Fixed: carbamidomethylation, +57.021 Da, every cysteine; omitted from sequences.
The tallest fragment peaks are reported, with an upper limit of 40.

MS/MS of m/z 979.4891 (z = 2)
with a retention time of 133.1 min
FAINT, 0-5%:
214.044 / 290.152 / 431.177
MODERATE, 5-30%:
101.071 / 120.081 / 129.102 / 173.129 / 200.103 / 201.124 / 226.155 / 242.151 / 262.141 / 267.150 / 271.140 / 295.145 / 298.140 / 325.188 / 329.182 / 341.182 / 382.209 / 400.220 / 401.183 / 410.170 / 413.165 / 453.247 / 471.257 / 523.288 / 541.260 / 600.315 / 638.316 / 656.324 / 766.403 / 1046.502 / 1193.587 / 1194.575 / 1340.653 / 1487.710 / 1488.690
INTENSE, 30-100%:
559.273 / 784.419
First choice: SIQAAFFFFDPKPAEDK (0.99)
Monoisotopic mass: 1956.9622 Da
Mass error: +0.8 ppm
Intensity explained: 92%
Bond coverage: 9 of 16
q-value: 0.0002
Observed mass: 1956.964 Da
Order not shown by the fragments: S1-I2, F8-D10, P11-K12, P13-E15, D16-K17
Fragment assignments: immonium Q (101.071); immonium F (120.081); y1-H2O+ (129.102); a2+ (173.129); int. QA (200.103); b2+ (201.124); int. PK (226.155); int. IQ (242.151); y2+ (262.141); int. FF-CO (267.150); int. QAA (271.140); int. AAF (290.152); int. FF (295.145); int. PAE (298.140); b3+ (329.182); int. DPK (341.182); b4-H2O+ (382.209); b4+ (400.220); int. FFD (410.170); int. PAED (413.165); b5-H2O+ (453.247); b5+ (471.257); int. PKPAE (523.288); y5-H2O+ (541.260); y5+ (559.273); b6-H2O+ (600.315); int. PKPAED (638.316); y7-H2O+ (766.403); y7+ (784.419); y10+ (1193.587); y11+ (1340.653); y12+ (1487.710)

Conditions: The biological material was derived from Sus scrofa domesticus. The proteins were cleaved with trypsin. Instrument = Q Exactive HF; fragmentation = HCD.